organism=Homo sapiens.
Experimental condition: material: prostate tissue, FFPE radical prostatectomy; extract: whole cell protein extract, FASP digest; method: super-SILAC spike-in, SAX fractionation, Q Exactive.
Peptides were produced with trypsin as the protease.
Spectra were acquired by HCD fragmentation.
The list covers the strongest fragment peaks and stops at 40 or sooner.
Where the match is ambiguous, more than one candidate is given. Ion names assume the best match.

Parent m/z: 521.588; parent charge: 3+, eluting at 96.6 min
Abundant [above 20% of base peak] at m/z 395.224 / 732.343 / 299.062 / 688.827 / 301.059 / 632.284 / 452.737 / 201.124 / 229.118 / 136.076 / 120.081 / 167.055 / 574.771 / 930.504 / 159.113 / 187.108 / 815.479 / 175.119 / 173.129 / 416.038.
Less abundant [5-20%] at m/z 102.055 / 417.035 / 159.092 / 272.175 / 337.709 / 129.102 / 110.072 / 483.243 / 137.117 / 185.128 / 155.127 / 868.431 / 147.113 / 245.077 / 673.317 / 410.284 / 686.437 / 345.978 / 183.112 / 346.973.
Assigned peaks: y_1 +R at 175.119; y_5^2 at 337.709; y_6^2 +D at 395.224; y_7^2 +N(+0.98) at 452.737; y_9^2 +ED at 574.771; y_10^2 +D at 632.284; y_11^2 +L at 688.827; y_12^2 +S at 732.343; b_2 +VS at 187.108; a_2 at 159.113; internal SL-28 at 173.129; internal SL-18 at 183.112; internal SL at 201.124; internal LD at 229.118; internal DE at 245.077; imm. E at 102.055
Match: VSLDEDN(+0.98)DRLMVR [very strong]
PTMs: deamidation on N7 | Formula: C63H107N19O25S | Monoisotopic mass: 1561.7406 Da | Intensity explained: 53% | Protein: Seizure 6-like protein 2 (SEZ6L2, Q6UXD5) | Residues: 395-407 | Protein's organism: Homo sapiens | Order taken from the database: E5-D6, R9-V12